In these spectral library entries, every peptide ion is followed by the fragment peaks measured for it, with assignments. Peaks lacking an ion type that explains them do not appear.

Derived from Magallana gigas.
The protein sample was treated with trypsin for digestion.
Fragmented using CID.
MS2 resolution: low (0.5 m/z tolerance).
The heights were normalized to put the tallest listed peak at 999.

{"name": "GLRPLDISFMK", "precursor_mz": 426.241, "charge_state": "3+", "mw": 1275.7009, "ms2": [[512.29, 999, "y4"], [383.43, 874, "b7^2"], [553.97, 719, "y9^2"], [652.45, 453, "b6"], [313.35, 314, "y5^2"], [326.65, 307, "b6^2"], [625.38, 234, "y5"], [513.28, 211, "y4 13C"], [327.29, 176, "b3"], [408.28, 132, "y3-NH3"], [370.82, 129, "y6^2"], [740.41, 126, "y6"], [537.37, 115, "b5"], [653.42, 105, "b6 13C"], [269.32, 87, "b5^2"], [256.70, 85, "y4^2"], [626.38, 69, "y5 13C"], [143.15, 62, "a2"], [765.49, 57, "b7"], [278.25, 44, "y2"], [538.41, 42, "b5 13C"], [147.19, 32, "y1"], [741.44, 30, "y6 13C"], [171.17, 29, "b2"], [766.57, 15, "b7 13C"]]}
Estimated probability: 0.99